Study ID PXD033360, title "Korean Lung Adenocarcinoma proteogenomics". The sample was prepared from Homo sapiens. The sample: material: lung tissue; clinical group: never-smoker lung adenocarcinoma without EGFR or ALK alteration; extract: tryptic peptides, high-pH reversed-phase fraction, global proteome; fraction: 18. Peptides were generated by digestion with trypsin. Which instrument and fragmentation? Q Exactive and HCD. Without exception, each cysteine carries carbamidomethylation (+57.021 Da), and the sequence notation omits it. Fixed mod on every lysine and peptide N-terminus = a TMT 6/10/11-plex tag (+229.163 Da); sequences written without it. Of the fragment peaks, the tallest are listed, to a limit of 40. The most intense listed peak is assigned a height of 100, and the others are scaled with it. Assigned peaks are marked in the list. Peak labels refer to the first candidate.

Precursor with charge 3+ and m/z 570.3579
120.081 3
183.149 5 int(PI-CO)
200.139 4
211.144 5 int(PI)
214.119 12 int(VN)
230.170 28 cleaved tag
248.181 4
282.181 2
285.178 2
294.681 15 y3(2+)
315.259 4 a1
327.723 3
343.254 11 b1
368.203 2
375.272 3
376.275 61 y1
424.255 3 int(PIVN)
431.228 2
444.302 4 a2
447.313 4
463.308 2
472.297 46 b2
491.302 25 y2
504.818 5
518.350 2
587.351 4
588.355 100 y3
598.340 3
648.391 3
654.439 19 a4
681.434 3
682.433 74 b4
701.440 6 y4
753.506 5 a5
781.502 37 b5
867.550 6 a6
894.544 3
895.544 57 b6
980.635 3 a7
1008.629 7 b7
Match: LEPIVNLLPDK
Assignment confidence: secure, 99%
Elemental formula: C74[13C]8H139N15[15N]2O21 | Precursor error: -1.3 ppm | Explained intensity: 91% | Bonds covered: 9 of 10 | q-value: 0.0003 | Protein: Regulator of MON1-CCZ1 complex (RMC1, Q96DM3) | Position in protein: 363-373